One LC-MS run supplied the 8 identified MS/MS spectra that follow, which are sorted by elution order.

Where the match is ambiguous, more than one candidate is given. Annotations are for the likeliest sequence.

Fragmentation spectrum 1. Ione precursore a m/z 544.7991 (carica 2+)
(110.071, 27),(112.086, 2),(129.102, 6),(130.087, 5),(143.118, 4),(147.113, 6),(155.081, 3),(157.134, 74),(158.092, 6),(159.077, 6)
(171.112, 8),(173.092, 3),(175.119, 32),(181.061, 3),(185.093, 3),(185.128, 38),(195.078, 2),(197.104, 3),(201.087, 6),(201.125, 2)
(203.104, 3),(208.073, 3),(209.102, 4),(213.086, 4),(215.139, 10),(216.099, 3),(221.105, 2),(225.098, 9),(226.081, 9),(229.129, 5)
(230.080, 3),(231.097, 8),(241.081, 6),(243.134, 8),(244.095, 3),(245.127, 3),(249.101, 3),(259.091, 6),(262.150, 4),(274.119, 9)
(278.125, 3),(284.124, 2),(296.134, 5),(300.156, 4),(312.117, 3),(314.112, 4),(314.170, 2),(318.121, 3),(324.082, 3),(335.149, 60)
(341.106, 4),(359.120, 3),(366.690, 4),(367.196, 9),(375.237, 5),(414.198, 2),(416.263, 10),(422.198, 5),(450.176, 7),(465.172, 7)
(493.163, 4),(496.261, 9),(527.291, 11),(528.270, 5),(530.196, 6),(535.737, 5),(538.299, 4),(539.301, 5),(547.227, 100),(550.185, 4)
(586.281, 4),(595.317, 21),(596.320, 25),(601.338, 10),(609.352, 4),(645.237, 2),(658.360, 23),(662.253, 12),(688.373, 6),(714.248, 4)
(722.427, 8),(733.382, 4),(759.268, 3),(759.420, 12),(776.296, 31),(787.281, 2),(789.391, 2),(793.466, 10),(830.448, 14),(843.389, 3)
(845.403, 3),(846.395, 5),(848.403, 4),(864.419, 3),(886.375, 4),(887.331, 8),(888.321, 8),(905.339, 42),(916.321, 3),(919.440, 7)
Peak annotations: 175.119 (y1), 496.261 (y4), 609.352 (y5), 722.427 (y6), 793.466 (y7), 159.077 (b2), 296.134 (b3), 158.092 (y1-NH3), 278.125 (b3-H2O), 759.420 (b8-H2O), 110.071 (imm(H)), 112.086 (imm(R-NH3))
Proposed peptides: {"ASHALLPSHR": "90%"}
Modifications: none
Calculated mass: 1087.5887 Da
Observed mass: 1087.584 Da

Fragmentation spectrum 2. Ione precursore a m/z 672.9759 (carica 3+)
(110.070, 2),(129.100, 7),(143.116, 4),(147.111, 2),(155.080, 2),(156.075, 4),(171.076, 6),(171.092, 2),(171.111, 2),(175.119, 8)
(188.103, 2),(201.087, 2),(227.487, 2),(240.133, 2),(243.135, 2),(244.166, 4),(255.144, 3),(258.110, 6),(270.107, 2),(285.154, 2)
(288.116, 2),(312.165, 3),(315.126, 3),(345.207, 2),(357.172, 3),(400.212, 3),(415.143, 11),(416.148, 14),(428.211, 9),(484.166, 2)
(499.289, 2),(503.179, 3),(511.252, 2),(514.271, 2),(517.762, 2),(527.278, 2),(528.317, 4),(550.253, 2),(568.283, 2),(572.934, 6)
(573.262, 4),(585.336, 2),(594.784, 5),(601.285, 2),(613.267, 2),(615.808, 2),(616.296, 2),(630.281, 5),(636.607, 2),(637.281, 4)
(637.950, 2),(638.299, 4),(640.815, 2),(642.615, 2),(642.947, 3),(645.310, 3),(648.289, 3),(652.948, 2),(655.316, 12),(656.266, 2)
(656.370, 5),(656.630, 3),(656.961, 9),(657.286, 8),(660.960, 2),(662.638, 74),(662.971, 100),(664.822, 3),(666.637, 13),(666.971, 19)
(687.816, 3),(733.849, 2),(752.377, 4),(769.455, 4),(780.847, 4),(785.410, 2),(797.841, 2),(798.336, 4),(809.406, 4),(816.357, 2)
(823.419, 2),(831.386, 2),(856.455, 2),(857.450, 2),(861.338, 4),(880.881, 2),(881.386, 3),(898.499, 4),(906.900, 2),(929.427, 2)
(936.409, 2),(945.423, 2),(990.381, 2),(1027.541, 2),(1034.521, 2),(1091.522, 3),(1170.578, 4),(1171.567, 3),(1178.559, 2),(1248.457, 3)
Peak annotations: 147.111 (y1), 244.166 (y2), 528.317 (y4), 656.370 (y5), 769.455 (y6), 898.499 (y7), 1027.541 (y8), 514.271 (y8²⁺), 816.357 (y13²⁺), 880.881 (y14²⁺), 861.338 (b7), 990.381 (b8), 1248.457 (b10), 129.100 (y1-H2O), 936.409 (y15-NH3²⁺), 240.133 (b2-NH3), 666.971 (prec-H2O³⁺), 881.386 (y14²⁺ isotope)
Proposed peptides: {"KQEEC(cam)GEEEELQQRPK": "90%"}
Modifications: carbamidomethylation on C5
Calculated mass: 2015.9218 Da
Observed mass: 2015.906 Da

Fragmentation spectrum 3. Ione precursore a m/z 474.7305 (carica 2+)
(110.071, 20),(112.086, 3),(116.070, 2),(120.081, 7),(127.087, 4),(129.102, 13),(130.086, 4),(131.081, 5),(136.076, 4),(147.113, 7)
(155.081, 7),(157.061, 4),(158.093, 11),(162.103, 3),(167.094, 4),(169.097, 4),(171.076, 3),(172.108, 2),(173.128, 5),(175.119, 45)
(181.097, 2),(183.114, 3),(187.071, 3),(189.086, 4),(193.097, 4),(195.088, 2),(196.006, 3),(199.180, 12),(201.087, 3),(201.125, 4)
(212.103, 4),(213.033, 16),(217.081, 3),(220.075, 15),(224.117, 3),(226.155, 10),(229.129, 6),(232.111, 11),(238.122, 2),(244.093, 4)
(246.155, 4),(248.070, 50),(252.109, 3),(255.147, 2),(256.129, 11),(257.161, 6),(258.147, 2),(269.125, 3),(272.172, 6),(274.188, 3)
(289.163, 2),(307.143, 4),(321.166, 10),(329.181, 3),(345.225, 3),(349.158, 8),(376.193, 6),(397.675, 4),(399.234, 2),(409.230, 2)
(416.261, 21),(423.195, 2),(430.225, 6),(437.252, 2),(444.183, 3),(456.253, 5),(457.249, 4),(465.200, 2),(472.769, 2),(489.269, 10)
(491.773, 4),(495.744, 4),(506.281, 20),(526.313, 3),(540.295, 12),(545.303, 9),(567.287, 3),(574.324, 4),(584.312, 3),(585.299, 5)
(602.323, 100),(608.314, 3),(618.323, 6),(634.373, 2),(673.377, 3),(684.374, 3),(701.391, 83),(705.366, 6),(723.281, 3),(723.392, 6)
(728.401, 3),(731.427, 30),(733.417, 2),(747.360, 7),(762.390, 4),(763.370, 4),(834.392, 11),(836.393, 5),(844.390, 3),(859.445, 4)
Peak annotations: 175.119 (y1), 246.155 (y2), 416.261 (y4), 545.303 (y5), 602.323 (y6), 701.391 (y7), 248.070 (b2), 158.093 (y1-NH3), 229.129 (y2-NH3), 399.234 (y4-NH3), 584.312 (y6-H2O), 585.299 (y6-NH3), 844.390 (y8-NH3), 220.075 (a2), 187.071 (int. GE), 244.093 (int. GEG), 112.086 (imm(R-NH3))
Proposed peptides: {"SC(cam)VGEGLAR": "99%"}
Modifications: carbamidomethylation on C2
Calculated mass: 947.4495 Da
Observed mass: 947.446 Da
Another precursor seems to contribute: LSEELSGGR/2 at m/z 474.24, with 201.125 (b2), 289.163 (y3), 376.193 (y4), 618.323 (y6), 747.360 (y7), 834.392 (y8)

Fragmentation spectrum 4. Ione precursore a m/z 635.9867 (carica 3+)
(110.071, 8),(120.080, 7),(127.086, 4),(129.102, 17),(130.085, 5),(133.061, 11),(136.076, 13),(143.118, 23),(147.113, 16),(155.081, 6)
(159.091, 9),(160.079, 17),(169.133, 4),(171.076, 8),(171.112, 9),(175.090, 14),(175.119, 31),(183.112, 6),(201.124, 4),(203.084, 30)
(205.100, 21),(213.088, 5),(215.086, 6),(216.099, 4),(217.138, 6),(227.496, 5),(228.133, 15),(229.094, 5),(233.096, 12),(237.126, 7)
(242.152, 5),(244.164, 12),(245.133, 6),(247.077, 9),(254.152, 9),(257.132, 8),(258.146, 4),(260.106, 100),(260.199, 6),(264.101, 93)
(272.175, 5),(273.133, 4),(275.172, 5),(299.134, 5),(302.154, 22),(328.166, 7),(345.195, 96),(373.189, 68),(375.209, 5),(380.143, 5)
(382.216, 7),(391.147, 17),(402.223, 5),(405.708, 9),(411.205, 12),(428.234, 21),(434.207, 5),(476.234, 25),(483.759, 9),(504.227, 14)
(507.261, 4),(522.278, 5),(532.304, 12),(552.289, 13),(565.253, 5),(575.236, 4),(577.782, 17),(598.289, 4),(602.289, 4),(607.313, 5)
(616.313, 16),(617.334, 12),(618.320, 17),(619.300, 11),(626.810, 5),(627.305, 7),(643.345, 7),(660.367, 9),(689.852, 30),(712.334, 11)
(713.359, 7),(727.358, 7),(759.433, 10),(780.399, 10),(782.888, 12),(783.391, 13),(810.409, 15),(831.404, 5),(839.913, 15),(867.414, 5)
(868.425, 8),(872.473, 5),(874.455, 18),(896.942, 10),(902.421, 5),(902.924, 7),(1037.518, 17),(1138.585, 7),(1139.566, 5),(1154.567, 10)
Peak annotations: 175.119 (y1), 713.359 (y7), 810.409 (y8), 405.708 (y8²⁺), 483.759 (y9²⁺), 552.289 (y10²⁺), 689.852 (y12²⁺), 782.888 (y13²⁺), 839.913 (y14²⁺), 896.942 (y15²⁺), 228.133 (b2), 598.289 (y6-H2O), 607.313 (y11-H2O²⁺), 831.404 (y14-NH3²⁺), 110.071 (imm(H)), 120.080 (imm(F)), 159.091 (imm(W)), 783.391 (y13²⁺ isotope)
Proposed peptides: {"LNNWFQHRPPGASPER": "99%"}
Modifications: none
Calculated mass: 1904.9394 Da
Observed mass: 1904.938 Da

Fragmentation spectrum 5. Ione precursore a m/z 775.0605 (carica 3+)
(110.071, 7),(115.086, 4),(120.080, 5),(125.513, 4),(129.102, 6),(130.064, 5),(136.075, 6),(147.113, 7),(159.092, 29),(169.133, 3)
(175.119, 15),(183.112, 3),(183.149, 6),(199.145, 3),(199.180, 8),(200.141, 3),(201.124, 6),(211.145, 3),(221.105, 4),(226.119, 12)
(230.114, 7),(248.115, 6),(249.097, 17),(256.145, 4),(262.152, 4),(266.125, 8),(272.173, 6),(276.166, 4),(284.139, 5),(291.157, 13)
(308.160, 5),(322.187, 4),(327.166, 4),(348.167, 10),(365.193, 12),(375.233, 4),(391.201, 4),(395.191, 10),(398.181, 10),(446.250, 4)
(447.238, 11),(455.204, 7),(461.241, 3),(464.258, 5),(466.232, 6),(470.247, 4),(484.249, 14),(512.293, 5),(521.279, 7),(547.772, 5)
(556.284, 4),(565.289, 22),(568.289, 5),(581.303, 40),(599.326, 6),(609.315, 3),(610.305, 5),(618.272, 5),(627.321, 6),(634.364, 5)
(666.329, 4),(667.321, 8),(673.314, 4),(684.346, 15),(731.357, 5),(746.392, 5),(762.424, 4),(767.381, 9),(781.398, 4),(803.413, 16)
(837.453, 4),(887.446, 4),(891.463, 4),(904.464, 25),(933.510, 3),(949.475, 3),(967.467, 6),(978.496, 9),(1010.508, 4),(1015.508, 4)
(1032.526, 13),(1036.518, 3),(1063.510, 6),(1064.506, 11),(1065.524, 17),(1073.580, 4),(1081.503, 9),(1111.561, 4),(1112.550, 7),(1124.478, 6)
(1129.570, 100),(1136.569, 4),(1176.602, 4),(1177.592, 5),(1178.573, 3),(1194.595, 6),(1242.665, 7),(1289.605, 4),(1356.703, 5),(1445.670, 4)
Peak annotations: 175.119 (y1), 262.152 (y2), 375.233 (y3), 512.293 (y4), 599.326 (y5), 746.392 (y6), 803.413 (y7), 904.464 (y8), 1032.526 (y9), 1129.570 (y10), 565.289 (y10²⁺), 1242.665 (y11), 1356.703 (y12), 266.125 (b2), 365.193 (b3), 464.258 (b4), 627.321 (b5), 684.346 (b6), 781.398 (b7), 391.201 (b7²⁺), 967.467 (b8), 484.249 (b8²⁺), 1081.503 (b9), 1194.595 (b10), 291.157 (y5-H2O²⁺), 887.446 (y8-NH3), 1015.508 (y9-NH3), 1111.561 (y10-H2O), 1112.550 (y10-NH3), 556.284 (y10-H2O²⁺), 248.115 (b2-H2O), 249.097 (b2-NH3), 348.167 (b3-NH3), 446.250 (b4-H2O), 447.238 (b4-NH3), 609.315 (b5-H2O), 610.305 (b5-NH3), 666.329 (b6-H2O), 667.321 (b6-NH3), 949.475 (b8-H2O), 1063.510 (b9-H2O), 1064.506 (b9-NH3), 1176.602 (b10-H2O), 1177.592 (b10-NH3), 183.112 (int. LS-H2O), 183.149 (int. LP-CO), 199.145 (int. VV), 201.124 (int. LS), 211.145 (int. LP), 226.119 (int. PQ), 230.114 (int. QT), 256.145 (int. PW-CO), 284.139 (int. PW), 327.166 (int. PQT), 398.181 (int. PWN), 455.204 (int. GPWN), 110.071 (imm(H)), 120.080 (imm(F)), 136.075 (imm(Y)), 159.092 (imm(W))
Proposed peptides: {"QHVVYGPWNLPQTGFSHLSR": "99%"}
Modifications: none
Calculated mass: 2322.1658 Da
Observed mass: 2322.160 Da

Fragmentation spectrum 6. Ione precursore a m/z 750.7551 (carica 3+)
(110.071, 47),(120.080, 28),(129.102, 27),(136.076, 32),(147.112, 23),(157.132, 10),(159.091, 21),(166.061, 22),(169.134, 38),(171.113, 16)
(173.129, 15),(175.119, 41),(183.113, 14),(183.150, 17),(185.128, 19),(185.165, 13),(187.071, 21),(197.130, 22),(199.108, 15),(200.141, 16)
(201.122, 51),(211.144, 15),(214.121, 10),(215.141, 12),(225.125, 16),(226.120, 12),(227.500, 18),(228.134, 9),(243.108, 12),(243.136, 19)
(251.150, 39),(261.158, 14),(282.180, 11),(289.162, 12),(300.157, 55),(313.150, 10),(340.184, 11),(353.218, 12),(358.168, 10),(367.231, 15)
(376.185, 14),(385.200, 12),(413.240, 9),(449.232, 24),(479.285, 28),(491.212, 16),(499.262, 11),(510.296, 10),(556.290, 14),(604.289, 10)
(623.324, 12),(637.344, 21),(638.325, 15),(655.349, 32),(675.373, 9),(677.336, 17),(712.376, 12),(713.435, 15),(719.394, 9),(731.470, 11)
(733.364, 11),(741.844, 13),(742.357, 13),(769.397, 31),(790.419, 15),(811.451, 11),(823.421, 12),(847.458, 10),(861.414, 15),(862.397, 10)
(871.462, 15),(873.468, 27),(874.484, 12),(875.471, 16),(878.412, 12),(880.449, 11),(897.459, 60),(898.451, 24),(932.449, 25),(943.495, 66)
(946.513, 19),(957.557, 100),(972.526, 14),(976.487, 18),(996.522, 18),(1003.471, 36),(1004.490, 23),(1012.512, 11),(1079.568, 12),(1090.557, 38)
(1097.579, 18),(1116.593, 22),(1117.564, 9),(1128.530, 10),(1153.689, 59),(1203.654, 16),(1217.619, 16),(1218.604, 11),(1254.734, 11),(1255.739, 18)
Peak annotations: 147.112 (y1), 731.470 (y7), 957.557 (y9), 479.285 (y9²⁺), 1153.689 (y11), 1254.734 (y12), 251.150 (b2), 556.290 (b5), 655.349 (b6), 769.397 (b7), 385.200 (b7²⁺), 897.459 (b8), 449.232 (b8²⁺), 996.522 (b9), 1097.579 (b10), 129.102 (y1-H2O), 201.122 (y4-NH3²⁺), 637.344 (b6-H2O), 1079.568 (b10-H2O), 340.184 (int. PEL), 110.071 (imm(H)), 120.080 (imm(F))
Proposed peptides: {"IHGFTVNQVTPVPELSLTAVK": "99%"}
Modifications: none
Calculated mass: 2249.2420 Da
Observed mass: 2249.243 Da

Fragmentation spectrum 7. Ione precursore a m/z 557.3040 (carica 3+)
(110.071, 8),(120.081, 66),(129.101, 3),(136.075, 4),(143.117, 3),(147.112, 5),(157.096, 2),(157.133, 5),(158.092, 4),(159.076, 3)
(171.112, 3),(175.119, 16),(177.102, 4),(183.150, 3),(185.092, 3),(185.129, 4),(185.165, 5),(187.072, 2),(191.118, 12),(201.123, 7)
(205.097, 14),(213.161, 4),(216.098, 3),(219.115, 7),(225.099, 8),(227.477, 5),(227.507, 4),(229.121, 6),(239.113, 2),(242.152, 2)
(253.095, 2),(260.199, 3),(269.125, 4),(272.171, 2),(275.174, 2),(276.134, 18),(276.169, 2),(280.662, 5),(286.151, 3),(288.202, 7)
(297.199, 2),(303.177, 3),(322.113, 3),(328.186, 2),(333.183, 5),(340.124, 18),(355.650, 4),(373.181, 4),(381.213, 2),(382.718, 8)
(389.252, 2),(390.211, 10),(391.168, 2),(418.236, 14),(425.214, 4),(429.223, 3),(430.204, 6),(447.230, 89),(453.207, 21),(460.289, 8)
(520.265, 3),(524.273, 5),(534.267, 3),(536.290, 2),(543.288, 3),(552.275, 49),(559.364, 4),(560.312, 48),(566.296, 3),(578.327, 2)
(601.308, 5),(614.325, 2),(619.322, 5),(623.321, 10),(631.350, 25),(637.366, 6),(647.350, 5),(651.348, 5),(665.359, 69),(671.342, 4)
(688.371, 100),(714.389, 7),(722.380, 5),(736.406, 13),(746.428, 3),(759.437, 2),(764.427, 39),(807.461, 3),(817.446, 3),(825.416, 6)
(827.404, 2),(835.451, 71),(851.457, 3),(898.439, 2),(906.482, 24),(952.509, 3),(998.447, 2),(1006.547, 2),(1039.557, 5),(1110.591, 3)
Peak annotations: 175.119 (y1), 303.177 (y2), 390.211 (y3), 447.230 (y4), 560.312 (y5), 280.662 (y5²⁺), 631.350 (y6), 688.371 (y7), 906.482 (y9), 225.099 (b2), 340.124 (b3), 453.207 (b4), 552.275 (b5), 665.359 (b6), 333.183 (b6²⁺), 764.427 (b7), 382.718 (b7²⁺), 418.236 (b8²⁺), 1039.557 (b10), 1110.591 (b11), 158.092 (y1-NH3), 286.151 (y2-NH3), 373.181 (y3-NH3), 429.223 (y4-H2O), 430.204 (y4-NH3), 543.288 (y5-NH3), 614.325 (y6-NH3), 671.342 (y7-NH3), 322.113 (b3-H2O), 534.267 (b5-H2O), 647.350 (b6-H2O), 817.446 (b8-H2O), 425.214 (a4), 637.366 (a6), 835.451 (prec²⁺), 143.117 (int. VA-CO), 157.133 (int. AL-CO), 171.112 (int. VA), 177.102 (int. FG-CO), 185.129 (int. AL), 185.165 (int. IV-CO), 205.097 (int. FG), 213.161 (int. IV), 216.098 (int. SQ), 276.134 (int. AFG), 328.186 (int. DIV), 110.071 (imm(H)), 120.081 (imm(F))
Proposed peptides: {"SHDIVLVAFGALGSQR": "99%"}
Modifications: none
Calculated mass: 1668.8948 Da
Observed mass: 1668.890 Da

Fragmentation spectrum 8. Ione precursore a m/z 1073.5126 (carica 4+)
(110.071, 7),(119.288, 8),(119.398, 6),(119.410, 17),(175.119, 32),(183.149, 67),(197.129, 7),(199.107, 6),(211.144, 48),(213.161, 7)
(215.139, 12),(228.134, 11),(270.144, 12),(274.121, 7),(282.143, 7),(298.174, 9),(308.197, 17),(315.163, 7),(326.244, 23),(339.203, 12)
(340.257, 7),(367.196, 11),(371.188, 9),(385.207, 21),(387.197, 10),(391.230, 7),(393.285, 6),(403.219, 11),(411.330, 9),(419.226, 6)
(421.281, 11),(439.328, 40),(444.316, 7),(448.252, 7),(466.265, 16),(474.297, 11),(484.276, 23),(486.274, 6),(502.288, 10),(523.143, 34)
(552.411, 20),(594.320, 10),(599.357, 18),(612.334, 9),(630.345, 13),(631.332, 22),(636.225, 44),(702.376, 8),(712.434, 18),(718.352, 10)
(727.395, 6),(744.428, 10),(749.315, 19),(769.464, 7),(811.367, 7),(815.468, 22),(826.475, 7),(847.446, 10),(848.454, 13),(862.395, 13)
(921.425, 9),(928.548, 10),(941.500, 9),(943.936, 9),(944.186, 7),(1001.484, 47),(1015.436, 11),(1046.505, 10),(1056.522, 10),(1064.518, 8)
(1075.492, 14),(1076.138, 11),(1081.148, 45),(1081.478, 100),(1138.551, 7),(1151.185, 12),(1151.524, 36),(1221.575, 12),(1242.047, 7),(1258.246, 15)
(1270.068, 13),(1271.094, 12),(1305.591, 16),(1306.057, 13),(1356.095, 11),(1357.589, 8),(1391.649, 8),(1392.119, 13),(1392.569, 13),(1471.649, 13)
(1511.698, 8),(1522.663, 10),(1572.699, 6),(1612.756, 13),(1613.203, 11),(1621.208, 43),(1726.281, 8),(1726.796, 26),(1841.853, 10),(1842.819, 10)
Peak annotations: 175.119 (y1), 387.197 (y3), 631.332 (y5), 718.352 (y6), 1001.484 (y8), 1138.551 (y9), 1511.698 (y13), 1841.853 (y16), 921.425 (y16²⁺), 1046.505 (y18²⁺), 1270.068 (y22²⁺), 1305.591 (y23²⁺), 1356.095 (y24²⁺), 1391.649 (y25²⁺), 1471.649 (y26²⁺), 1572.699 (y28²⁺), 1621.208 (y29²⁺), 1081.148 (y29³⁺), 1726.281 (y31²⁺), 1151.185 (y31³⁺), 215.139 (b2), 403.219 (b4), 502.288 (b5), 630.345 (b6), 727.395 (b7), 197.129 (b2-H2O), 298.174 (b3-H2O), 385.207 (b4-H2O), 484.276 (b5-H2O), 612.334 (b6-H2O), 308.197 (int. PLP), 339.203 (int. QPL), 421.281 (int. PLPL), 110.071 (imm(H)), 1081.478 (y29³⁺ isotope), 1151.524 (y31³⁺ isotope), 1726.796 (y31²⁺ isotope)
Proposed peptides: {"LTTSVQPLPLPTTC(cam)ATAGTEC(cam)HISGWGTTNHPWSPFPDR": "99%"}
Modifications: carbamidomethylation on C14 and carbamidomethylation on C21
Calculated mass: 4290.0263 Da
Observed mass: 4290.021 Da

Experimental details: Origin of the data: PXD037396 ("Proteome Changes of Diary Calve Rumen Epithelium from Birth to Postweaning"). The biological material was derived from Bos taurus. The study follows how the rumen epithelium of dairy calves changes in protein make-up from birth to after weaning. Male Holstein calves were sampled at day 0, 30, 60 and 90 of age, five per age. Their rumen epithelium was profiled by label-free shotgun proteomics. Rumen epithelium ground in liquid nitrogen, lysed in urea buffer, reduced, alkylated, acetone precipitated, trypsin digested and C18 desalted. Label-free nanoLC-MS/MS on a C18 column with a Q Exactive HF, data-dependent top-40 HCD. Sample conditions: strain: Holstein; material: rumen epithelium. The protease here was trypsin. Run on Q Exactive HF, fragmented with HCD.